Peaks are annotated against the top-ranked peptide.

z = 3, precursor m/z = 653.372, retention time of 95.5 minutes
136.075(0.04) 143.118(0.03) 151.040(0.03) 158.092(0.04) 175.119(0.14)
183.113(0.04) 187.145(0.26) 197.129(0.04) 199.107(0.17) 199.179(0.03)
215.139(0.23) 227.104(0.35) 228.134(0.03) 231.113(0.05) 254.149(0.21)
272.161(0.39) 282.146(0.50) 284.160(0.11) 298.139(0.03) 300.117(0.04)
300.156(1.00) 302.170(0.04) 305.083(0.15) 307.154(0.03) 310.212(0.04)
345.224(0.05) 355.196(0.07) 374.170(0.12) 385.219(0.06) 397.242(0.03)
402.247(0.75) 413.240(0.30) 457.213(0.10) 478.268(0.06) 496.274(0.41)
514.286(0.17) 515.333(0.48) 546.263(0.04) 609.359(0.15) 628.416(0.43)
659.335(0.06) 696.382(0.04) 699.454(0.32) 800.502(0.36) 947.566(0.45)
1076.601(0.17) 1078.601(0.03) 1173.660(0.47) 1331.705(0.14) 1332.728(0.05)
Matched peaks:
y1 175.119
y3 345.224
y4 402.247
y5 515.333
y6 628.416
y7 699.454
y8 800.502
y9 947.566
y10 1076.601
y11 1173.660
b3 300.156
b4 413.240
b5 514.286
y1-NH3 158.092
y4-NH3 385.219
b3-H2O 282.146
b5-H2O 496.274
b6-H2O 609.359
b7-H2O 696.382
a3 272.161
int(LT-CO) 187.145
int(LT-H2O) 197.129
int(PE-CO) 199.107
int(LT) 215.139
int(PE) 227.104
int(IGG) 228.134
int(TLS-H2O) 284.160
int(APE) 298.139
int(TLS) 302.170
int(PEF) 374.170
Sequence: [Formyl]-ASLLTLSAPEFTALIGGLR
Confidence in the match: strong, 85%
Could also be: anything else, very weak, 15%
Modifications: formylation on the N-terminus
Formula: C89H148N22O27
Intensity explained: 86%
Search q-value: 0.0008
Protein's organism: Sordaria macrospora

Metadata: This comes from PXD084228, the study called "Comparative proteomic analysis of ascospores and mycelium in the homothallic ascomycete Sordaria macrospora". Organism: Sordaria macrospora. Conditions of this sample: genotype: wild type; medium: SWG medium. For digestion, trypsin was used. Data were collected with HCD fragmentation on Q Exactive HF.